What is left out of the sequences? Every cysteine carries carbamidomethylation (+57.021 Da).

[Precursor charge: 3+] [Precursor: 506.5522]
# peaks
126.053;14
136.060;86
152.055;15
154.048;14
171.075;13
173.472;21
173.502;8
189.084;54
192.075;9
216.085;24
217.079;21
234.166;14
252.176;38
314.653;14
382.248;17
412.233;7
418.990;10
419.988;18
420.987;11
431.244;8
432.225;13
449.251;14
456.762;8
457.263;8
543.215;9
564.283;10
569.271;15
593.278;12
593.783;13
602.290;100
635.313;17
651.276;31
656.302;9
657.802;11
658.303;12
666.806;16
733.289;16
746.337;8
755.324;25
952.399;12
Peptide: SECR[+10.0083]LEADQS[+79.9663]PK[+8.0142], probability 99%
Mods: a heavy SILAC label on R4, phosphorylation on S10 and a heavy SILAC label on K12
Molecular formula: C44[13C]12H95N12[15N]6O26PS
Theoretical neutral mass: 1516.6348 Da
Mass error: -0.0 ppm
Bonds covered: 5 of 11
Order taken from the database: S1-E2, C3-R4, A7-S10, P11-K12
Interpreted peaks: a2 at 189.084, b2 at 217.079, y2-H2O at 234.166, y2 at 252.176, y4-H3PO4 at 449.251, b4 at 543.215, y5-H3PO4 at 564.283, int ECR[+10.0083]L at 569.271, y10-H3PO4++ at 602.290, y6-H3PO4 at 635.313, y10++ at 651.276, b5 at 656.302, y11-H3PO4++ at 666.806, y6 at 733.289

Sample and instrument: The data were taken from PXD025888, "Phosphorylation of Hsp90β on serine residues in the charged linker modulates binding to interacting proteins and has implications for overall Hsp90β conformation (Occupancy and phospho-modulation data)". Sampled organism(s): Homo sapiens. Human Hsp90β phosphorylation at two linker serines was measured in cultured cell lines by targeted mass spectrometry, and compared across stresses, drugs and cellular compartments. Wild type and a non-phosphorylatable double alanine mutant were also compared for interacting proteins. The instrument used was Orbitrap Fusion.